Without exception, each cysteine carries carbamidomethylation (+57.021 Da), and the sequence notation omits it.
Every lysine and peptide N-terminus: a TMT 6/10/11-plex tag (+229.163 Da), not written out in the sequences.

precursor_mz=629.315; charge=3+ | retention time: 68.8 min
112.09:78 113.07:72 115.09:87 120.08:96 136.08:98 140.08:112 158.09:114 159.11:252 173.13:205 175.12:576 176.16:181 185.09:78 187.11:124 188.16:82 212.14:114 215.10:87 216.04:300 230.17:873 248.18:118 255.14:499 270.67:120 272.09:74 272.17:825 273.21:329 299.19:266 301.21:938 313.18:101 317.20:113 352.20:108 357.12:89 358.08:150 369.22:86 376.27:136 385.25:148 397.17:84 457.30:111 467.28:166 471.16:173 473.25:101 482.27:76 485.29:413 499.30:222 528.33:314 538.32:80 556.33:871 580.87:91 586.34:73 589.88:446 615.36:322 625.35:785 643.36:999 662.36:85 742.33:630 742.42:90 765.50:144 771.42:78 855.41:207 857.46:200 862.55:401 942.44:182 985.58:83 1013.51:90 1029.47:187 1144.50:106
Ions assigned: 643.36 -> b5, 301.21 -> b1, 230.17 -> whole tag, 556.33 -> b4, 272.17 -> y2, 625.35 -> b5-H2O, 742.33 -> y5, 175.12 -> y1, 255.14 -> y2-NH3, 485.29 -> b3, 273.21 -> a1, 615.36 -> a5, 528.33 -> a4, 216.04 -> immonium Y(ph), 159.11 -> int SV-CO, 499.30 -> y4, 855.41 -> y6, 857.46 -> b7, 1029.47 -> y8, 942.44 -> y7, 471.16 -> int LY[+79.9663]N, 467.28 -> b3-H2O, 358.08 -> int Y[+79.9663]N, 385.25 -> y3, 187.11 -> int SV, 158.09 -> y1-NH3, 457.30 -> a3, 1144.50 -> y9, 136.08 -> immonium Y, 1013.51 -> b9-H2O, 742.42 -> b6, 357.12 -> int LY[+79.9663], 215.10 -> int VD, 185.09 -> int PS, 112.09 -> immonium R-NH3, 482.27 -> y4-NH3
Matches:
1. APSASVDSSLY[+79.9663]NLPR (0.99)
Mods: phosphorylation on Y11
Chemical formula: C76[13C]4H130N20[15N]O29P
Matched intensity: 76%
Cleavages seen: 13 of 14
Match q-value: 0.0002
Organism: Homo sapiens
Residues whose order the peaks leave open: P2-S3

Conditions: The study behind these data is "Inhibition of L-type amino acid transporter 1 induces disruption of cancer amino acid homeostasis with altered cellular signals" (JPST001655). Biological source: Homo sapiens. Experimental condition: material: biliary tract cancer cells; strain: KKU-213; time: 30 min; extract: Fe(III)-IMAC phosphopeptide enrichment. Protein digestion was performed with trypsin. Acquisition instrument: Q Exactive.